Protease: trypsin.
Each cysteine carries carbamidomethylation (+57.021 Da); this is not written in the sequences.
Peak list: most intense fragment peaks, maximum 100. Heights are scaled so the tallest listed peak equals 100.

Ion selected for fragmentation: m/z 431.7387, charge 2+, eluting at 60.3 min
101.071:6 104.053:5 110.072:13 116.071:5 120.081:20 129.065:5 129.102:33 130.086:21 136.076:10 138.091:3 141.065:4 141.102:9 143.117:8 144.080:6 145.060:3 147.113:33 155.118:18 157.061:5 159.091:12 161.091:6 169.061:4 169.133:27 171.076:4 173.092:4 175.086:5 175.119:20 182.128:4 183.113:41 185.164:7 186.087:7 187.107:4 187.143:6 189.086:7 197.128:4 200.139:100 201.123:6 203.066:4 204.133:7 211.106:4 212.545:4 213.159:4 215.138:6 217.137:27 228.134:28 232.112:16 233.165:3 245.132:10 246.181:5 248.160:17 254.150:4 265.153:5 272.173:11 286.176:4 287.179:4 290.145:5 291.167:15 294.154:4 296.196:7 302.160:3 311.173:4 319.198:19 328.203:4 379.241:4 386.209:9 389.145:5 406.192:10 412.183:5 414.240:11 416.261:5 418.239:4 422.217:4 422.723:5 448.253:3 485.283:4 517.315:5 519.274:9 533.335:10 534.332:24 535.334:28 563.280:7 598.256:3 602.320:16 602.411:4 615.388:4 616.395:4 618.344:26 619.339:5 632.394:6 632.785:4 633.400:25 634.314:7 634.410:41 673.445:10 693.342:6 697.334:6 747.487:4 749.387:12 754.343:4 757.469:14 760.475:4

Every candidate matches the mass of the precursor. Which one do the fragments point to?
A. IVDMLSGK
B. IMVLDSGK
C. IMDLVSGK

Choice B, IMVLDSGK. The number of matched b and y ions is 5 for A, 8 for B and 6 for C.

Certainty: near certain, 99%
Annotated peaks:
147.113	y(1)
129.102	y(1)-18
217.137	a(2)
618.344	y(6)
130.086	y(1)-17
291.167	y(3)
749.387	y(7)
406.192	y(4)
245.132	b(2)
519.274	y(5)
204.133	y(2)
104.053	immonium M
187.107	y(2)-17